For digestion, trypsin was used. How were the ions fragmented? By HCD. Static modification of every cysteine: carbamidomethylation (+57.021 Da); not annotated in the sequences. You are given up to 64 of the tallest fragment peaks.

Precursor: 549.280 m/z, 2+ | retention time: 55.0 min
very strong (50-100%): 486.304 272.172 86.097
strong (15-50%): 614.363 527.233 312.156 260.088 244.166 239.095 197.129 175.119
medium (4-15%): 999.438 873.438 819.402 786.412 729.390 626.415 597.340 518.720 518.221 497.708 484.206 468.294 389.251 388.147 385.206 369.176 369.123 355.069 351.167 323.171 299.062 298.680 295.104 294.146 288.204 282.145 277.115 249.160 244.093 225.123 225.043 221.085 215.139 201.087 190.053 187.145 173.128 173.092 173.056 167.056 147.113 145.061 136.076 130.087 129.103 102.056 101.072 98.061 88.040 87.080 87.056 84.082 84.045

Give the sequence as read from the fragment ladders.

The precursor's neutral mass is 1096.545 Da, given m/z 549.280 and charge 2+.

y series, C-terminal residue first, counted from water plus a proton (19.018):
y1 175.119: +156.101 = R
y2 288.204: +113.085 = L/I
y3 389.251: +101.047 = T
y4 486.304: +97.053 = P
y5 614.363: +128.059 = Q
y6 729.390: +115.027 = D
y7 786.412: +57.022 = G
y8 873.438: +87.026 = S
Final y -> MH+: 224.11 = unidentified residues

b series, read from the N-terminus, beginning at a proton (1.007):
b? 225.123: +224.116 = unidentified residues
b? 312.156: +87.033 = S
b? 369.176: +57.020 = G
b? 484.206: +115.030 = D

Together the steps give [gap 224.116]SGDQPTLR, with each open stretch written as its mass. L stands for leucine or isoleucine, which have the same mass.

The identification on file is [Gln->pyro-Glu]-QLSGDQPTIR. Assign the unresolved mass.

224.116 = [Gln->pyro-Glu]-QL (calculated 224.116)
Calculated mass 1096.551 Da; observed 1096.545 Da.

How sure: 99%
Fragment ions:
y1 175.119
y2 288.204
y3 389.251
y4 486.304
y5 614.363
y6 729.390
y7 786.412
y8 873.438
b2 225.123
b3 312.156
b4 369.176
b5 484.206
y4-H2O 468.294
y5-NH3 597.340
y5-H2O²⁺ 298.680
b3-H2O 294.146
b4-H2O 351.167
a1 84.045
a2 197.129
internal SG 145.061
internal GD 173.056
internal TI-CO 187.145
internal TI 215.139
internal DQ 244.093
internal SGD 260.088
internal SGDQ 388.147
imm. L/I 86.097
imm. D 88.040
imm. Q 101.072